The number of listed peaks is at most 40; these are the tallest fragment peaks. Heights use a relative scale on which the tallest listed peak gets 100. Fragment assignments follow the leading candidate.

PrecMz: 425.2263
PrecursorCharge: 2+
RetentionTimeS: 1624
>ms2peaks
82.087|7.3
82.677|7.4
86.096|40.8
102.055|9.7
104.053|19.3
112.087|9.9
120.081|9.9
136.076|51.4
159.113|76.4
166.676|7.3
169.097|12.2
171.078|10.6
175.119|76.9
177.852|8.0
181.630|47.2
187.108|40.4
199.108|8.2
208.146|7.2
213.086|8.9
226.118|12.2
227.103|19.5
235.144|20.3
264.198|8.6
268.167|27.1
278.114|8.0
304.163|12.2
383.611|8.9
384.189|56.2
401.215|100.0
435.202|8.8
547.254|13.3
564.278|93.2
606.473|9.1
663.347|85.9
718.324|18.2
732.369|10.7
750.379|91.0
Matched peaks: 175.12 is y1 +R | 304.16 is y2 +E | 401.22 is y3 +P | 564.28 is y4 +Y | 663.35 is y5 +V | 750.38 is y6 +S | 187.11 is b2 +VS | 384.19 is y3-NH3 | 547.25 is y4-NH3 | 732.37 is y6-H2O | 169.10 is b2-H2O | 268.17 is b3-H2O | 159.11 is a2 | 199.11 is internal PE-CO | 227.10 is internal PE | 102.06 is Imm-E | 112.09 is Imm-R-NH3 | 136.08 is Imm-Y
Peptide call: VSVYPER - 99%
Modifications: none; Theoretical neutral mass: 848.4392 Da; Intensity explained: 75%; Cleavages seen: 6 of 6; Precursor neutral mass: 848.438 Da; Order not fixed by the main ion series: none

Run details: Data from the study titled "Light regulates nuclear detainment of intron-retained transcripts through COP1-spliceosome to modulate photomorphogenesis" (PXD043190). Taxon: Arabidopsis thaliana. The study asks how light and the E3 ligase COP1 control intron retention and nuclear detainment of intron-retained transcripts through the spliceosome during Arabidopsis seedling photomorphogenesis. For this proteomics part, tagged dominant cop1-6 suppressor proteins (DCS1–DCS6) were immunoprecipitated from overexpression lines, and co-purified proteins were identified to define the DCS interactomes and their links to the spliceosome. Recorded for this sample: genotype: DCS3 overexpression (HA tag); treatment: immunoprecipitation bait DCS3 (HA tag). Proteolysis: trypsin. The fragmentation method was HCD, and the measurements were made on Orbitrap Fusion.